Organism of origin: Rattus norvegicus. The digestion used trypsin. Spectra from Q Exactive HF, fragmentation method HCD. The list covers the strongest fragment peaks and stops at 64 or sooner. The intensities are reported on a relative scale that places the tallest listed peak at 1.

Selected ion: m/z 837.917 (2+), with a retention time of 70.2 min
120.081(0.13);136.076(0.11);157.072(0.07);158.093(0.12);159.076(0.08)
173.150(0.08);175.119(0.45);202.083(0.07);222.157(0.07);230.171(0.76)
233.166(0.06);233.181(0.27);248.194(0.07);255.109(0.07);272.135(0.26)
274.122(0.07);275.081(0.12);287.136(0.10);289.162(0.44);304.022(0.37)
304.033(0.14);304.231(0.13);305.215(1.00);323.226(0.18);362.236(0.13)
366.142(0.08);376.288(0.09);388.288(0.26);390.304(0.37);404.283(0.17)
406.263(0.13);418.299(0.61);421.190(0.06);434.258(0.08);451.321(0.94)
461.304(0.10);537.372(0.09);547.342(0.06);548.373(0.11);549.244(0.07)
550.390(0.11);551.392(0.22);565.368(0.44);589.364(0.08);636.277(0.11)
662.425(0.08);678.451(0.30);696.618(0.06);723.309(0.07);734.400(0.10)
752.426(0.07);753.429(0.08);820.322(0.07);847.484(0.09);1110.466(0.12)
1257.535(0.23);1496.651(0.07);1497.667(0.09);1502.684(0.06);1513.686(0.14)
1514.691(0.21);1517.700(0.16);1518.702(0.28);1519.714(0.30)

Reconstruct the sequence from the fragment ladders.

The neutral mass of the precursor (m/z 837.917, 2+) is 1673.819 Da.

y ions in order from the C-terminus, measured from water plus a proton (19.018):
y1 175.119: +156.101 = R
y2 289.162: +114.043 = N
y4 549.244: +260.082 = tentatively E + M, order unknown
y5 636.277: +87.033 = S
y6 723.309: +87.032 = S
y ion 1110.466: +387.157 = a gap, not read here
y ion 1257.535: +147.069 = F
From the last y ion to the whole peptide (MH+): 417.29 = L/I with the terminal +304.21

With a proton (1.007) as the starting point, the b ladder from the N-terminus reads:
b1 418.299: +417.292 = L/I with the terminal +304.21
b2 565.368: +147.069 = F
b3 678.451: +113.083 = L/I

Across the two ladders, b 678.451 to the complement of y 723.309: 274.07 = tentatively C(+57.02) + N, order unknown

From these steps alone: (tmtpro)-LFL<gap 274.07>SS<gap 260.082>NR. Any L could be I.

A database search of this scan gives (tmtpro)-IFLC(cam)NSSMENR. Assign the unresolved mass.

274.07 = C(cam)N (calculated 274.074)
260.082 = ME (calculated 260.083)
Calculated mass 1673.819 Da; observed 1673.819 Da.

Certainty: 0.99
Fragment ions: 305.215 -> intact tag; 418.299 -> b1; 175.119 -> y1; 565.368 -> b2; 289.162 -> y2; 390.304 -> a1; 678.451 -> b3; 272.135 -> y2-17; 1257.535 -> y10; 120.081 -> immonium F; 1110.466 -> y9; 158.093 -> y1-17; 636.277 -> y5; 537.372 -> a2; 549.244 -> y4; 723.309 -> y6; 820.322 -> y7-17; 421.190 -> internal-FLC(cam)